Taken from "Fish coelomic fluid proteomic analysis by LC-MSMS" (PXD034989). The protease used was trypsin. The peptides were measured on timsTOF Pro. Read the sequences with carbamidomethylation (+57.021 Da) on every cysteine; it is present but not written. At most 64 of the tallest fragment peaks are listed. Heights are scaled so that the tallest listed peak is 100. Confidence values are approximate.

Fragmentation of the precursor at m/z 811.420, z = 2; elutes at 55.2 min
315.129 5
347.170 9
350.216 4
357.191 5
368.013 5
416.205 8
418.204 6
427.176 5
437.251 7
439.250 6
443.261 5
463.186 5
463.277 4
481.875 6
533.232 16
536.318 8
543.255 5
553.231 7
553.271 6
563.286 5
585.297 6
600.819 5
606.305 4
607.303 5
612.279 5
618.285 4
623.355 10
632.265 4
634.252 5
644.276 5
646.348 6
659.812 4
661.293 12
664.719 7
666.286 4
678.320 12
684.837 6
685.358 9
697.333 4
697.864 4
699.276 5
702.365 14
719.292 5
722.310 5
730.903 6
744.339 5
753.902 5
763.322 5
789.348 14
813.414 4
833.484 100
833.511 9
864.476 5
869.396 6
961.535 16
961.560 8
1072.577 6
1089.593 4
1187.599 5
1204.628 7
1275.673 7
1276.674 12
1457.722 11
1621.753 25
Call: FAQADQQPLSVYVR - 99%
Formula: C73H112N20O22 | Intensity explained: 49% | Backbone bonds with an ion: 9 of 13 | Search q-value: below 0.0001 | Precursor neutral mass: 1620.825 Da | Residues the ladder does not order: F1-A2, P8-L9, Y12-R14
Peak identities:
- y_3, 437.251
- y_4, 536.318
- y_5, 623.355
- y_7, 833.484
- y_8, 961.535
- y_9, 1089.593
- y_10, 1204.628
- y_11, 1275.673
- y_12++, 702.365
- b_3, 347.170
- b_4, 418.204
- b_5, 533.232
- b_6, 661.293
- b_7, 789.348
- y_9-NH3, 1072.577
- y_10-NH3, 1187.599
- y_13-NH3, 1457.722
- b_6-NH3, 644.276
- int QAD, 315.129